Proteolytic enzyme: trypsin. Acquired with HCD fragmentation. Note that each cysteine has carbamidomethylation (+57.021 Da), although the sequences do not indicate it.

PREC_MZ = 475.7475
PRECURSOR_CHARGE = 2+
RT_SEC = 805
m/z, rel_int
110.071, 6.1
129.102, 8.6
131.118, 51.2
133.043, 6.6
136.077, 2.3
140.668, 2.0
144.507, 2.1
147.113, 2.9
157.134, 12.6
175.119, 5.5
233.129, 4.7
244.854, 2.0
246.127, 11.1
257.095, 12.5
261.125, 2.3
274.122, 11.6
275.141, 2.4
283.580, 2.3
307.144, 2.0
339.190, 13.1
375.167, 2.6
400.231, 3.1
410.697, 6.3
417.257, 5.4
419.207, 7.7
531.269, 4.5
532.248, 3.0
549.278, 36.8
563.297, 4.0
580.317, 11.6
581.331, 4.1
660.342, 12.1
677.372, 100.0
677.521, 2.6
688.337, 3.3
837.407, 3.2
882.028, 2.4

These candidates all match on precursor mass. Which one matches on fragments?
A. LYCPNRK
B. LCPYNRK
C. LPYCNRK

Option B.

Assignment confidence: 99%
Peak assignments: 677.372 is y5 | 339.190 is y5^2 | 660.342 is y5-17 | 580.317 is y4 | 274.122 is b2 | 246.127 is a2 | 129.102 is y1-18 | 419.207 is y6^2 | 133.043 is Imm-C(cam) | 410.697 is y6-17^2 | 417.257 is y3 | 233.129 is internal PY-28 | 531.269 is internal PYNR | 563.297 is y4-17 | 837.407 is y6 | 400.231 is y3-17 | 147.113 is y1 | 375.167 is internal PYN | 261.125 is internal PY | 136.077 is Imm-Y